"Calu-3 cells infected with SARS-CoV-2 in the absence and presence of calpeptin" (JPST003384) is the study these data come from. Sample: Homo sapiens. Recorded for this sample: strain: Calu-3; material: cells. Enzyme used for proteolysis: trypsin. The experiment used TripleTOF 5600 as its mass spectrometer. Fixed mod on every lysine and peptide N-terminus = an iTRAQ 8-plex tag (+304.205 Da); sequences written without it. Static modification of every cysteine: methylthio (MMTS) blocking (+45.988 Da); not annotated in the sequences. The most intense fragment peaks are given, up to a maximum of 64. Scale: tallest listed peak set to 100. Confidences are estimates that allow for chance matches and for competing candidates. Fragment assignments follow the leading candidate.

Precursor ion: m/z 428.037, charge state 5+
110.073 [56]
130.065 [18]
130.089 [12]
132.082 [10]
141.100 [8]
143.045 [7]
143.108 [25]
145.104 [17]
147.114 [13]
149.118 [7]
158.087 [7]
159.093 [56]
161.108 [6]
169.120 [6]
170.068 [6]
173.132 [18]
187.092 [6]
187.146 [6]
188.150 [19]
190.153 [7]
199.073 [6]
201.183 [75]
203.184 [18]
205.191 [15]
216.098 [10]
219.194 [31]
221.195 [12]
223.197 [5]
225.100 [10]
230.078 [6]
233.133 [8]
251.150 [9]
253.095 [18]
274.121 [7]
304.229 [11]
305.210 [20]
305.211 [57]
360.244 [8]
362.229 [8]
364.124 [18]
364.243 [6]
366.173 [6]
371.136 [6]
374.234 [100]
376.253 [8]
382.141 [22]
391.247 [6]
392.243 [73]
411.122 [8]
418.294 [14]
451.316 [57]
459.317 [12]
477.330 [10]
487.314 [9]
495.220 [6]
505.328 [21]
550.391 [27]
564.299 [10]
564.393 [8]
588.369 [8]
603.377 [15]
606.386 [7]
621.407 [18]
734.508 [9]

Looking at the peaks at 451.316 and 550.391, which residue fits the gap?
Gap 99.075: valine (V), residue mass 99.068.

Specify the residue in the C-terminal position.
Lysine, written K.

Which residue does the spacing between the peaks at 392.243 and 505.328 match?
Between the peaks lies a gap of 113.085, matching leucine or isoleucine (L/I), for which the residue mass is 113.084.

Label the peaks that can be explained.
y1 451.316
y2 550.391
y4 734.508
b1 392.243
b2 505.328
b3 606.386
b2-H2O 487.314
b3-H2O 588.369
a1 364.243
a2 477.330
EDHL internal 495.220
immonium H 110.073
immonium W 159.093
tag ion 305.211

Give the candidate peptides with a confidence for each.
SLTNDWEDHLAVK
Est. probability: 0.99
Could also be: none found

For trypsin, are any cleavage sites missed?
No missed sites.

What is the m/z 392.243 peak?
m/z 392.243 represents b1, namely the first residue (S), charge 1+.